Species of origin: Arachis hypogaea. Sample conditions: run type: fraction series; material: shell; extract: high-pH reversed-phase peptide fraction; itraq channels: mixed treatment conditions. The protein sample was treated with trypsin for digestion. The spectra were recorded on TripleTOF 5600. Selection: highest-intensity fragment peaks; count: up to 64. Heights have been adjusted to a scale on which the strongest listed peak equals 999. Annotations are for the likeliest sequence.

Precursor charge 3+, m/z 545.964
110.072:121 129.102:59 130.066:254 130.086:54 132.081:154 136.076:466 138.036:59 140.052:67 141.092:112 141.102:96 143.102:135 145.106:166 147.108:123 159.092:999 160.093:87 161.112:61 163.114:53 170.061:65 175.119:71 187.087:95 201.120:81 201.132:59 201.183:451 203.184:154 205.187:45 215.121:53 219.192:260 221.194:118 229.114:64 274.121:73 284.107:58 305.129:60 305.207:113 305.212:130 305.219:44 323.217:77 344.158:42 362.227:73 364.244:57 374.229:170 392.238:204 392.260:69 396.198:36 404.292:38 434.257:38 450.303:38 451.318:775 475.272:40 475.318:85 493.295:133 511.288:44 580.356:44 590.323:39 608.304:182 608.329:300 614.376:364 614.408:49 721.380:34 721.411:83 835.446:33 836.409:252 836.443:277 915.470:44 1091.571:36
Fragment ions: 451.318 -> y1 +K[+304.2054], 614.376 -> y2 +Y, 915.470 -> y4 +DW, 392.238 -> b1 +[+304.2054]-S, 493.295 -> b2 +T, 608.329 -> b3 +N[+0.9840], 721.411 -> b4 +L, 836.443 -> b5 +D, 364.244 -> a1, 136.076 -> imm. Y, 159.092 -> imm. W, 305.212 -> intact tag, 160.093 -> imm. W iso1
Match: [+304.2054]-STN[+0.9840]LDWYK[+304.2054]
Estimated probability: 99%
Other candidates: none close
Mods: an iTRAQ 8-plex tag on the N-terminus, deamidation on N3 and an iTRAQ 8-plex tag on K8
Chemical formula: C61[13C]14H114N16[15N]2O22
Monoisotopic mass: 1634.8765 Da
Share of listed intensity explained: 45%
Backbone bonds with an ion: 7 of 7
Precursor neutral mass: 1634.870 Da
Residues whose order the peaks leave open: none